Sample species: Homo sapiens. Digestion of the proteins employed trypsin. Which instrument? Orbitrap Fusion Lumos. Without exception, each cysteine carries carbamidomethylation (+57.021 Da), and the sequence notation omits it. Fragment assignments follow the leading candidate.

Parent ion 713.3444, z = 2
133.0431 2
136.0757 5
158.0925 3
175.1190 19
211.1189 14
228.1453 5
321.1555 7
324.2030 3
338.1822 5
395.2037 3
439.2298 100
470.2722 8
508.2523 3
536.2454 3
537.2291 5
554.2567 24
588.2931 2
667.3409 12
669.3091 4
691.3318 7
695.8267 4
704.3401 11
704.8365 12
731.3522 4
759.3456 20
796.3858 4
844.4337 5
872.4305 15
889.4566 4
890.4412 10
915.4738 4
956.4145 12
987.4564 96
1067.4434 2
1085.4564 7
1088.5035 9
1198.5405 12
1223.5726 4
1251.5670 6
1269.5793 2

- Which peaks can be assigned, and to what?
  439.23: y3
987.46: b8
554.26: y4
759.35: b6
175.12: y1
872.43: b7
211.12: b2-17
956.41: y7
1198.54: y9
704.84: p-17^2
667.34: y5
704.34: p-18^2
1088.50: b9
470.27: b4
321.16: y2-17
1085.46: y8
1251.57: b10
844.43: a7
136.08: immonium Y
537.23: y4-17
338.18: y2
228.15: b2
796.39: y6
1223.57: a10
731.35: a6
669.31: y10-17^2
158.09: y1-17
324.20: b3-17
536.25: y4-18
133.04: immonium C(cam)
1067.44: y8-18

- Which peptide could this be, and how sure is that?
  - ARLECEIN(+0.98)TYR, 99%

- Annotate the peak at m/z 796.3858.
  The signal at m/z 796.3858 corresponds to y6, namely the last 6 residues (EINTYR), charge 1+.

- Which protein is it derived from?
  Keratin, type I cuticular Ha1 (KRT31, Q15323), residues 347 to 357; number of other genes with the same peptide: 4.